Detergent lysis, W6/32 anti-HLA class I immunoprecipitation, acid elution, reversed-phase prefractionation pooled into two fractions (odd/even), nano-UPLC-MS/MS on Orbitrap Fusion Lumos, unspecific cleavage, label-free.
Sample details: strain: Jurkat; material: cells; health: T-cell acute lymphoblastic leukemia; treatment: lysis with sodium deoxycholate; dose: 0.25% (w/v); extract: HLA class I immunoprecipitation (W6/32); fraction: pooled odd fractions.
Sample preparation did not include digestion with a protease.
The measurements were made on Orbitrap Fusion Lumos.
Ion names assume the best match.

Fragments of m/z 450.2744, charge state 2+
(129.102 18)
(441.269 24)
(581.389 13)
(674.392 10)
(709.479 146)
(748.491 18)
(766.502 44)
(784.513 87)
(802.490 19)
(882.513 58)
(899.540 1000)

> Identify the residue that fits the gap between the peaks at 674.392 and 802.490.
The distance between the peaks is 128.098, which fits the residue mass of lysine (K), 128.095.

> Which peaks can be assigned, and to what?
674.392 -> y6+, 802.490 -> y7+ +K, 581.389 -> b5+, 709.479 -> b6+ +K, 766.502 -> b7+ +G, 748.491 -> b7-H2O+, 441.269 -> p-H2O++, 899.540 -> p+

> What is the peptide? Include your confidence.
PKRKAKGD
Probability correct: 99%

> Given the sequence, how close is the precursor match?
A theoretical m/z of 450.2747 puts the error at -0.7 ppm.

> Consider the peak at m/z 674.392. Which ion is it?
Ion y6+ is the peak at m/z 674.392: the last 6 residues (RKAKGD), charge 1+.